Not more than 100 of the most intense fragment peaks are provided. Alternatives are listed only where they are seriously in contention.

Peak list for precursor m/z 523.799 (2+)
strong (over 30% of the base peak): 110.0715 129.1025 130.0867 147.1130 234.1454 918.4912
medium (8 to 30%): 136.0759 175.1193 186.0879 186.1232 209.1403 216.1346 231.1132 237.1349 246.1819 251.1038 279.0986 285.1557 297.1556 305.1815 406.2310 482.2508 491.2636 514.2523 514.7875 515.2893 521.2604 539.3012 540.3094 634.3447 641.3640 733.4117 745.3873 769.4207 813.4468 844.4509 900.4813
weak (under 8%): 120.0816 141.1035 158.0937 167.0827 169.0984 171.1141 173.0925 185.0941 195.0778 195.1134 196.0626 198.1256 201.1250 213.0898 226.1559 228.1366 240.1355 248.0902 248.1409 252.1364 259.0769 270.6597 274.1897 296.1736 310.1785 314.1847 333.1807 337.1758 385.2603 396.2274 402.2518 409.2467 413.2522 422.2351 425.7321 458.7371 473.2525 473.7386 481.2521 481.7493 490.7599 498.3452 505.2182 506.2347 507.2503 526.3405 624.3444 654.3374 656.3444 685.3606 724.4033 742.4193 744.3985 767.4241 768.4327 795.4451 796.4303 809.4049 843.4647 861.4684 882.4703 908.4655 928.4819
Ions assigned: 147.1130 y1 +K; 234.1454 y2 +S; 305.1815 y3 +A; 406.2310 y4 +T; 521.2604 y5 +D; 634.3447 y6 +L; 733.4117 y7 +V; 861.4684 y8 +Q; 918.4912 y9 +G; 186.1232 b2 +KG; 314.1847 b3 +Q; 413.2522 b4 +V; 526.3405 b5 +L; 641.3640 b6 +D; 742.4193 b7 +T; 813.4468 b8 +A; 900.4813 b9 +S; 129.1025 y1-H2O; 130.0867 y1-NH3; 216.1346 y2-H2O; 843.4647 y8-H2O; 844.4509 y8-NH3; 422.2351 y8-H2O++; 169.0984 b2-NH3; 296.1736 b3-H2O; 297.1556 b3-NH3; 396.2274 b4-NH3; 624.3444 b6-NH3; 724.4033 b7-H2O; 795.4451 b8-H2O; 796.4303 b8-NH3; 882.4703 b9-H2O; 385.2603 a4; 498.3452 a5; 514.7875 prec-H2O++; 515.2893 prec-NH3++; 158.0937 internal GQ-CO; 173.0925 internal TA; 186.0879 internal GQ; 228.1366 internal QV; 285.1557 internal GQV
Call: KGQVLDTASK (90%)
Mods: none; Molecular formula: C44H79N13O16; Calculated mass: 1045.5768 Da; Share of listed intensity explained: 56%; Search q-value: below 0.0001; Species: Bombyx mori; Order taken from the database: none

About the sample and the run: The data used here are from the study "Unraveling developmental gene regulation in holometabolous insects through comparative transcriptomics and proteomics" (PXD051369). Sample source (organism): Bombyx mori. The sample: material: whole animal; time: pupa, day 3 post-pupation; stage: pupa. Digest: trypsin. For these measurements the instrument was Orbitrap Exploris 480 and fragmentation was done by HCD.